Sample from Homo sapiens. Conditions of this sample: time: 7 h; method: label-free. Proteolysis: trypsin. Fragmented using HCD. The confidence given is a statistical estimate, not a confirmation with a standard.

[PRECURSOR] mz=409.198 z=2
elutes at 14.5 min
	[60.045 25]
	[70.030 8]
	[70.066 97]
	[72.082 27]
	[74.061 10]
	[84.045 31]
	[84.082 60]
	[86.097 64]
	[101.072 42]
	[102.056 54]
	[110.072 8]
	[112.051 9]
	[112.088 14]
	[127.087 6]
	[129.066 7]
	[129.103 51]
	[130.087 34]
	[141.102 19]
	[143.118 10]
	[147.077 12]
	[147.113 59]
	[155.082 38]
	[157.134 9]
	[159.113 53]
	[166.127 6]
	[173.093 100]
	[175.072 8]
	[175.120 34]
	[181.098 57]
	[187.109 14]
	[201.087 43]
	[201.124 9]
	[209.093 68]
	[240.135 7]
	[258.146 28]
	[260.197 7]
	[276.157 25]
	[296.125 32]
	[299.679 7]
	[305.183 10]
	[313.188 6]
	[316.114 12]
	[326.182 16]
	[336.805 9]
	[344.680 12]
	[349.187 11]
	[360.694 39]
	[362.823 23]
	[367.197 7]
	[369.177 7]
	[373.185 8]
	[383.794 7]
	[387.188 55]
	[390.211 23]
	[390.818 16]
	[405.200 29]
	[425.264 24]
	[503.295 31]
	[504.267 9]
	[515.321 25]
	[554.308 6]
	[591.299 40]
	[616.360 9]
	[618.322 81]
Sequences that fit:
  EPSVEEK	highly likely
Modifications: none; Intensity explained: 43%; Bond coverage: 6 of 6; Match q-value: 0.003; Protein: Hepatoma-derived growth factor-related protein 2 (HDGFL2, Q7Z4V5); Stretches of unproven order: none
Peak annotations: {"147.113": "y1+", "276.157": "y2+", "405.200": "y3+", "504.267": "y4+", "591.299": "y5+", "344.680": "y6++", "129.103": "y1-H2O+", "130.087": "y1-NH3+", "258.146": "y2-H2O+", "387.188": "y3-H2O+", "209.093": "b2-H2O+", "296.125": "b3-H2O+", "102.056": "a1+", "60.045": "immonium S", "70.066": "immonium P", "72.082": "immonium V", "84.045": "immonium E-H2O", "84.082": "immonium K-NH3"}